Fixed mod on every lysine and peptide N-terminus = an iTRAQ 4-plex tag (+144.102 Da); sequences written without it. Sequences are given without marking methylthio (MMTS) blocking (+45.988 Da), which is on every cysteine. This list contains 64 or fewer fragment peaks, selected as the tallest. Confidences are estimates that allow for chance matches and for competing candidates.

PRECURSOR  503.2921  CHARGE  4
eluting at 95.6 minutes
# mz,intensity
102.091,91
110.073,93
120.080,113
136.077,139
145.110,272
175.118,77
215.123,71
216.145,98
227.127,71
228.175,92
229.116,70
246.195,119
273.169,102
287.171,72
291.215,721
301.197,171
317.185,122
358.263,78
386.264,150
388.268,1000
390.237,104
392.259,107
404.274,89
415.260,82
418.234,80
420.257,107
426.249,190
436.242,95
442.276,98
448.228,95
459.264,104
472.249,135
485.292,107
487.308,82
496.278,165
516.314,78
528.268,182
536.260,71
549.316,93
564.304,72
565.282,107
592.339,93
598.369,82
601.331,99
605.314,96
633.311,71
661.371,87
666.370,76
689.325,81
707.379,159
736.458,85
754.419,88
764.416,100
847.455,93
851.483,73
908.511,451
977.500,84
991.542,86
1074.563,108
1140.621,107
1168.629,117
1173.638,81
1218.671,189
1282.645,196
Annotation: 388.268 (y2); 291.215 (y1); 908.511 (b6); 145.110 (cleaved tag); 426.249 (b5^2); 1218.671 (b9-CH4SO); 528.268 (b7^2); 1168.629 (b8); 120.080 (Imm-F); 216.145 (b1); 991.542 (b7-CH4SO); 736.458 (b4); 598.369 (y4-NH3); 851.483 (b5)
Assignment: ATFKDGM(ox)LNLQVPK (confidence 99%)
PTMs: oxidation on M7
Calculated mass: 2009.1345 Da
Error: +2.4 ppm
Bonds covered: 8 of 13
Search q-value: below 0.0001
Source protein: Hsp20/alpha crystallin family protein (DN052_15375, A0A2W1KDV3)
Protein positions: 118-131
Organism: Acidithiobacillus ferrooxidans
Order taken from the database: T2-K4, N9-V12

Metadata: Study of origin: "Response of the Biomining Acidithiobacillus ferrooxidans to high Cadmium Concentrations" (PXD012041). Biological source: Acidithiobacillus ferrooxidans ATCC 53993. Digestion protease: trypsin. Source instrument: TripleTOF 5600.